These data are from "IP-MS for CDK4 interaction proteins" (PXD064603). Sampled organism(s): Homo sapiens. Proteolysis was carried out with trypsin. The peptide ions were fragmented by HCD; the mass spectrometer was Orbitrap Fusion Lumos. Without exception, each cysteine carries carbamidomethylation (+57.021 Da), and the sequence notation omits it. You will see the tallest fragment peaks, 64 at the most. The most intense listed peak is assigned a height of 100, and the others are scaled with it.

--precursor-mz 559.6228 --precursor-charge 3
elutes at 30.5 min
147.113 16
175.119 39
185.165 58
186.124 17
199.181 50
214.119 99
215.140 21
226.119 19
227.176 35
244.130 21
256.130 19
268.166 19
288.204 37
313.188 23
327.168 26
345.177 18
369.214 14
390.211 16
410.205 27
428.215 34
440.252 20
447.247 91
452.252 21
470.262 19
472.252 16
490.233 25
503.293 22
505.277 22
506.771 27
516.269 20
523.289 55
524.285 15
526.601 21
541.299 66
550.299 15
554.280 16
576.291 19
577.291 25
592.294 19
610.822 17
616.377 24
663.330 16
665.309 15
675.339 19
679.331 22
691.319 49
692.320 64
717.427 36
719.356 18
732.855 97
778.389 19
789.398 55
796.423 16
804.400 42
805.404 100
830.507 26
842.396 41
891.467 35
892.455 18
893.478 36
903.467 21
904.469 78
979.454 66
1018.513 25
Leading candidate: VLDELKHYYHGFR, 0.99
Mods: none; Chemical formula: C79H113N21O20; Theoretical neutral mass: 1675.8471 Da; Explained intensity: 25%; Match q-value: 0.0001; Protein: Mitochondrial proton/calcium exchanger protein (LETM1, O95202); Protein's organism: Homo sapiens; Stretches of unproven order: H10-F12
Fragment matches: y_1 at 175.119 | a_2 at 185.165 | y_7++ at 490.233 | y_4 at 516.269 | y_12+++ at 526.601 | y_8++ at 554.280 | internal KHYY at 592.294 | y_9++ at 610.822 | y_10++ at 675.339 | y_5 at 679.331 | y_11++ at 732.855 | y_12++ at 789.398 | y_6 at 842.396 | y_7 at 979.454